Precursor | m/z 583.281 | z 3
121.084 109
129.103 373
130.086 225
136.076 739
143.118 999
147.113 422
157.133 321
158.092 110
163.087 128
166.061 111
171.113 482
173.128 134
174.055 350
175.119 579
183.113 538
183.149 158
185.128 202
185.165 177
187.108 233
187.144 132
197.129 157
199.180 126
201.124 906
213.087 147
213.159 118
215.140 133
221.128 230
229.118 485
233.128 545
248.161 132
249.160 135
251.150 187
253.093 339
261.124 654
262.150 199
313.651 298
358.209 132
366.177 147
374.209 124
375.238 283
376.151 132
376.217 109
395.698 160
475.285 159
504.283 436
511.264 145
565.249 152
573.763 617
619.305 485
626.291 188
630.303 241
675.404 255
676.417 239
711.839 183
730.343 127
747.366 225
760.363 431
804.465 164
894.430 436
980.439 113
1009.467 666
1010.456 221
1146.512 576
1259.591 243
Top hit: IDPYLHDFQDEISR [99%]
Chemical formula: C78H114N20O26 | Theoretical neutral mass: 1746.8213 Da | Matched intensity: 58% | Bonds covered: 12 of 13 | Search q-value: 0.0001 | Protein: 1,4-alpha-glucan branching enzyme (CELE_T04A8.7, Q22137) | Protein's organism: Caenorhabditis elegans | Residues whose order the peaks leave open: I1-D2
Assigned peaks:
ion	m/z
imm(Y)	136.076
y1-NH3+	158.092
y1+	175.119
a2+	201.124
int DP	213.087
b2+	229.118
int PY-CO	233.128
int LH	251.150
int HD	253.093
int PY	261.124
y2+	262.150
y3-NH3+	358.209
int LHD	366.177
int PYL	374.209
y3+	375.238
int DPY	376.151
y4+	504.283
int PYLH	511.264
y9-NH3++	565.249
y9++	573.763
y5+	619.305
int PYLHD	626.291
y10++	630.303
y11++	711.839
y6-NH3+	730.343
y6+	747.366
y12++	760.363
y7+	894.430
y8+	1009.467
y9+	1146.512
y10+	1259.591

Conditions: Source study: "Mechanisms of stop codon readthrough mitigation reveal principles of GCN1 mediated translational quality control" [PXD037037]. Species listed for the study: Caenorhabditis elegans and Homo sapiens. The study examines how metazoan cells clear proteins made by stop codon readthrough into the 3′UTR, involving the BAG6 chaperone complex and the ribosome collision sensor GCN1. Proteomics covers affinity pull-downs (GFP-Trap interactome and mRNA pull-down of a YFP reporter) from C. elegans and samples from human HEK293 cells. Proteolysis was carried out with trypsin. Acquired on Q Exactive HF with HCD.